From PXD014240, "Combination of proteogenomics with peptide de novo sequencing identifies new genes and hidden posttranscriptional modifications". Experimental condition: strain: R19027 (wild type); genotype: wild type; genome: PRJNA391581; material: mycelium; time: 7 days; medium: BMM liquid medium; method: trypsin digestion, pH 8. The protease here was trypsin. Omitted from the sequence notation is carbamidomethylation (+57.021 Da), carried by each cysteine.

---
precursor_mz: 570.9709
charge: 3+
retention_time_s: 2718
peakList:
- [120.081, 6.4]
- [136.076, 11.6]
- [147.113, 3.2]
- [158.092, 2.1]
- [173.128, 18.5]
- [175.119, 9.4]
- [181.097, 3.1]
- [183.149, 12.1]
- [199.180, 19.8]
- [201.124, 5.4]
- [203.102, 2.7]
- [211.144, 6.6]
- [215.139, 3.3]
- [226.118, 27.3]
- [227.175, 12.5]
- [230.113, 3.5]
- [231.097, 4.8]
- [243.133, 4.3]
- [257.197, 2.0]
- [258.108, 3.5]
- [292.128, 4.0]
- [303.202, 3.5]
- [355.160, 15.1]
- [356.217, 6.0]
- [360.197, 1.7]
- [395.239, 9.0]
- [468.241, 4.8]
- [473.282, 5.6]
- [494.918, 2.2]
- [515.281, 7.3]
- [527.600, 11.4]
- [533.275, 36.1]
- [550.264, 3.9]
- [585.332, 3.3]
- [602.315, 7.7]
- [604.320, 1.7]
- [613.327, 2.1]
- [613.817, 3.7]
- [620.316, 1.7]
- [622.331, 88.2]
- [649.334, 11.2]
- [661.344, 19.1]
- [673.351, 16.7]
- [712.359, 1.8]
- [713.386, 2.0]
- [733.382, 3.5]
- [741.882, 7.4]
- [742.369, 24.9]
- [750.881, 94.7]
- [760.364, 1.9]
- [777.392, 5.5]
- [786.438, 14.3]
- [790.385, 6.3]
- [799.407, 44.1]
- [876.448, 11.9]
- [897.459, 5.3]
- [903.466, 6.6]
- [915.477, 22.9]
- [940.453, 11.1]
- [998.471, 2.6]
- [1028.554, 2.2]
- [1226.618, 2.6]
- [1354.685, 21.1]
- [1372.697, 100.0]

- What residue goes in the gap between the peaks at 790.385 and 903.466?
  The step is 113.081; leucine or isoleucine (L/I) has residue mass 113.084 and matches it.

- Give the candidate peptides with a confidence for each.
  1) LPQEPSRLEGMLNAR 99%

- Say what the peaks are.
  y1-17 158.09, y1 175.12, a2 183.15, b2 211.14, internal LE-28 215.14, internal PQ 226.12, internal QE-28 230.11, internal LE 243.13, internal QE 258.11, internal PQE 355.16, y3 360.20, b4 468.24, y4 473.28, y14^3+ 533.28, y5 604.32, y11-18^2+ 613.33, y11-17^2+ 613.82, y11^2+ 622.33, y6 661.34, b13^2+ 733.38, y13-18^2+ 741.88, y13-17^2+ 742.37, y13^2+ 750.88, y7 790.39, y14^2+ 799.41, y8 903.47, y11-17 1226.62, y12-18 1354.69, y12 1372.70